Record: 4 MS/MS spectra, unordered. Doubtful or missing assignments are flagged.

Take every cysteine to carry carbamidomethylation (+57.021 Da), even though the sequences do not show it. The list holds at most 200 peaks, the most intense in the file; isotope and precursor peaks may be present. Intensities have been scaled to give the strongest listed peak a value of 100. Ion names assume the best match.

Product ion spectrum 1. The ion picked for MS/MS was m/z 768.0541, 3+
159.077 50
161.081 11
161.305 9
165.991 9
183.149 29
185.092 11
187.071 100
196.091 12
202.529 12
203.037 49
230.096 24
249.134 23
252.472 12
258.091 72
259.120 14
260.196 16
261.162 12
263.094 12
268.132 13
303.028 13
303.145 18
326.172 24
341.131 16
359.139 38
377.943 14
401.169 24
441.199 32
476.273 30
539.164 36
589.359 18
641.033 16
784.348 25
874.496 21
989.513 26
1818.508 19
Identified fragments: 260.196 -> y2 +LK, 476.273 -> y4 +SE, 589.359 -> y5 +L, 874.496 -> y8 +DAV, 989.513 -> y9 +D, 187.071 -> b2 +GE, 268.132 -> b3-18, 159.077 -> a2, 326.172 -> internal EVP, 341.131 -> internal PCT-18, 359.139 -> internal PCT, 401.169 -> internal DDAV, 441.199 -> internal PLDD
Best candidate: GEVPCTVTTASPLDDAVLSELK (confidence 0.90)
Neutral mass: 2301.140 Da
Order not shown by the fragments: G1-E2, V3-L13, D15-V17, S19-E20, L21-K22

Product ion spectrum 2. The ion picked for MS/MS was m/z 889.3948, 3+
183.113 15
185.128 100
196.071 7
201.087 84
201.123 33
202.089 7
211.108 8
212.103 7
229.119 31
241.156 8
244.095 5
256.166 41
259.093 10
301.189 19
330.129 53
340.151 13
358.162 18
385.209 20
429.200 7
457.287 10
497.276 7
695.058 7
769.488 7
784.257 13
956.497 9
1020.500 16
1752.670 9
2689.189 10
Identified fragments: 301.189 -> y3 +PGK, 457.287 -> y4 +R, 185.128 -> b2 +AL, 256.166 -> b3 +A, 385.209 -> b4 +E, 1020.500 -> y9-64, 330.129 -> internal AEE, 340.151 -> internal EEV-18, 358.162 -> internal EEV, 429.200 -> internal AEEV
Best candidate: ALAEEVEVQDGPNDDGEM[+15.9949]FM[+15.9949]RPGK (confidence 0.60); or another sequence or form (confidence 0.40)
Neutral mass: 2665.163 Da

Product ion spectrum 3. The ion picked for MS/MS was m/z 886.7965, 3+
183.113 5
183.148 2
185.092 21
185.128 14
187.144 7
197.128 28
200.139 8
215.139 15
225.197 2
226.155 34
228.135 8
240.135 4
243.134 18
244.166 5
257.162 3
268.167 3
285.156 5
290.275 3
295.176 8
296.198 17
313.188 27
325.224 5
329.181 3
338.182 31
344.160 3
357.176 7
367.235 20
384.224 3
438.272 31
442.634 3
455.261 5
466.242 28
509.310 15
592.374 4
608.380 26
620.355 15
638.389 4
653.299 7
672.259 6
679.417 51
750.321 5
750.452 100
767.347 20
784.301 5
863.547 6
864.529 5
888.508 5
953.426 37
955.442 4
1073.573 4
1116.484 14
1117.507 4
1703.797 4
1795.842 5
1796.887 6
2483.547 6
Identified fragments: -
Best candidate: not identified
Neutral mass: 2657.368 Da

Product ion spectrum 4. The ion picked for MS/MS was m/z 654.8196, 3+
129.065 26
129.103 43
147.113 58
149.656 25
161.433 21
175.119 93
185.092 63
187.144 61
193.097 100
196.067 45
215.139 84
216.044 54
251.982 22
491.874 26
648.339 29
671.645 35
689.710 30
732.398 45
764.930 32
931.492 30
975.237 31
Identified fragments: -
Best candidate: no confident match
Neutral mass: 1961.437 Da

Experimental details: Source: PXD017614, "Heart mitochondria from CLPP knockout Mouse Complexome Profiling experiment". Sample from Mus musculus. The proteins underwent trypsin digestion. Instrument of acquisition: Q Exactive. Processing: isotope clusters collapsed and converted to charge 1; other peaks left as measured.